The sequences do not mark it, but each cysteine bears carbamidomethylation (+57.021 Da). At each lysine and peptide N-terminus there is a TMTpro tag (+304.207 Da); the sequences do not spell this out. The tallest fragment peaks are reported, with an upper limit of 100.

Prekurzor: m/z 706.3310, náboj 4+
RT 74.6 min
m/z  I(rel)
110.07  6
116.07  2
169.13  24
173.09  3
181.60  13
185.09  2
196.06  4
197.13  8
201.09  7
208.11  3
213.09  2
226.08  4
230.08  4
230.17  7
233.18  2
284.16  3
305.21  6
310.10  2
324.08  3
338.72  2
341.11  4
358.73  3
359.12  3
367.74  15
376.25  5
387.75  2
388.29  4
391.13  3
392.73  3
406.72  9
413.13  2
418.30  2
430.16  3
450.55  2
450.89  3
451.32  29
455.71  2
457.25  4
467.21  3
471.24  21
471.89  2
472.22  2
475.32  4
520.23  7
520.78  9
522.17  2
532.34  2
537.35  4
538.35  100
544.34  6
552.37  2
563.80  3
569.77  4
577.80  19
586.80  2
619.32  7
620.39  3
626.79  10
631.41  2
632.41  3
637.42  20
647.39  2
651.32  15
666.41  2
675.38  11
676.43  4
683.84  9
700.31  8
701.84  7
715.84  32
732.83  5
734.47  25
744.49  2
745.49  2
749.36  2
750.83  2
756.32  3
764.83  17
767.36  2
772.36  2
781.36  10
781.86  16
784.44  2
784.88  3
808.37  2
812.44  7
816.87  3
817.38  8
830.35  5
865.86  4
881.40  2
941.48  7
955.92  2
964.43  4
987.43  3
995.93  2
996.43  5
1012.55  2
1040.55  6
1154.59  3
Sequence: AVS[Phospho]MHEVNM[Oxidation]EMAENDPVSK
Posterior probability: 0.99
Mods: phosphorylation on S3 and oxidation on M9
Formula: C102[13C]14H191N26[15N]4O42PS3
Precursor mass error: -1.2 ppm
Cleavages seen: 14 of 18
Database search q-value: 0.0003
Order not shown by the fragments: S3-H5, E13-D15
Peak labels: {"538.35": "y2", "715.84": "b10-H3PO4(2+)", "451.32": "y1", "734.47": "y4", "169.13": "PV-CO internal", "471.24": "b6-H3PO4(2+)", "637.42": "y3", "577.80": "b8-H3PO4(2+)", "764.83": "b10(2+)", "781.86": "b11-H3PO4(2+) isotope", "651.32": "b9-H3PO4(2+)", "367.74": "y4(2+)", "675.38": "b4-H3PO4", "626.79": "b8(2+)", "781.36": "b11-H3PO4(2+)", "520.78": "b7-H3PO4(2+)", "406.72": "b5-H3PO4(2+)", "197.13": "PV internal", "700.31": "b9(2+)", "520.23": "b6(2+)", "201.09": "AE internal", "941.48": "b6-H3PO4", "812.44": "b5-H3PO4", "1040.55": "b7-H3PO4", "544.34": "b3-H3PO4", "110.07": "immonium H", "305.21": "whole tag", "376.25": "b1", "830.35": "b11(2+)", "230.08": "ND internal", "569.77": "b7(2+)", "865.86": "b12(2+)", "475.32": "b2", "341.11": "END-H2O internal", "391.13": "NM[Oxidation]E internal", "358.73": "y4-H2O(2+)", "816.87": "b12-H3PO4(2+)", "430.16": "AEND internal", "756.32": "b10-NH3(2+)", "284.16": "PVS internal", "173.09": "AE-CO internal", "359.12": "END internal", "1154.59": "b8-H3PO4", "620.39": "y3-NH3", "881.40": "b13-H3PO4(2+)", "213.09": "DP internal", "455.71": "b5(2+)", "185.09": "DP-CO internal", "522.17": "NM[Oxidation]EM internal", "995.93": "b15-H3PO4(2+)"}

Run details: Biological source: Mus musculus. Experimental condition: strain: Collaborative Cross strains (mixed in multiplex); material: heart; treatment: fasted 6 hours; extract: Fe-NTA phosphopeptide enrichment; multiplexed samples: male and female mice of 58 Collaborative Cross strains plus pooled reference. The protein sample was treated with trypsin for digestion. Fragmentation technique: HCD.